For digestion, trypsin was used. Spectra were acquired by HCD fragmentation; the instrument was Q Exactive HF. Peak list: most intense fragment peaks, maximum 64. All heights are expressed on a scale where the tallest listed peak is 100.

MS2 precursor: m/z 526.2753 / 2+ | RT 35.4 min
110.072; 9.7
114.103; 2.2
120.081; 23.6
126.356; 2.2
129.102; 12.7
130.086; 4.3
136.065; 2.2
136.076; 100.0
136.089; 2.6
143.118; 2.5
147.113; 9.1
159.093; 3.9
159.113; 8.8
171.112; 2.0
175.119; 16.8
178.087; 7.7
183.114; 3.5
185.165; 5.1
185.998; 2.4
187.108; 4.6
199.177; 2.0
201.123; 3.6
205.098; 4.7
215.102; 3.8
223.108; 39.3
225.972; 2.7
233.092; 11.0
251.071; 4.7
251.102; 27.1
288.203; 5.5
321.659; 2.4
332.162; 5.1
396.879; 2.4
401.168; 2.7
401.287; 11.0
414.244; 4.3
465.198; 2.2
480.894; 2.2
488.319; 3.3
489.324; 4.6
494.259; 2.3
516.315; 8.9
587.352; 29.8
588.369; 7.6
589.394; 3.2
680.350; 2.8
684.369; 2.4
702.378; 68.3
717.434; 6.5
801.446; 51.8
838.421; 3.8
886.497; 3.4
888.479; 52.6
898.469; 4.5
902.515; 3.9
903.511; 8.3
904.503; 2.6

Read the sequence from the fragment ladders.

Precursor neutral mass is 1050.536 Da (m/z 526.2753, charge state 2+).

y ladder, starting at 19.018 for water plus a proton, read from the C-terminus:
y1 175.119: +156.101 = R
y2 288.203: +113.084 = L/I
y3 401.287: +113.084 = L/I
y4 516.315: +115.028 = D
y5 587.352: +71.037 = A
y6 702.378: +115.026 = D
y7 801.446: +99.068 = V
y8 888.479: +87.033 = S
The whole peptide (MH+) lies 163.06 above the last y ion, matching Y

b ions: N-terminus first, starting mass one proton (1.007):
b2 251.102: +250.095 = a mass that would fit S + Y
b4 465.198: +214.096 = a mass that would fit D + V

Peptide matched to the spectrum: YSVDADLLR, computed mass 1050.535 Da. Telling L from I takes more than these masses.

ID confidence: 99%
Ions assigned: 175.119: y1 +R; 288.203: y2 +L; 401.287: y3 +L; 516.315: y4 +D; 587.352: y5 +A; 702.378: y6 +D; 801.446: y7 +V; 888.479: y8 +S; 251.102: b2 +YS; 465.198: b4 +VD; 684.369: y6-H2O; 233.092: b2-H2O; 332.162: b3-H2O; 223.108: a2; 159.113: SV-CO internal; 187.108: SV internal; 215.102: VD internal; 401.168: VDAD internal; 136.076: immonium Y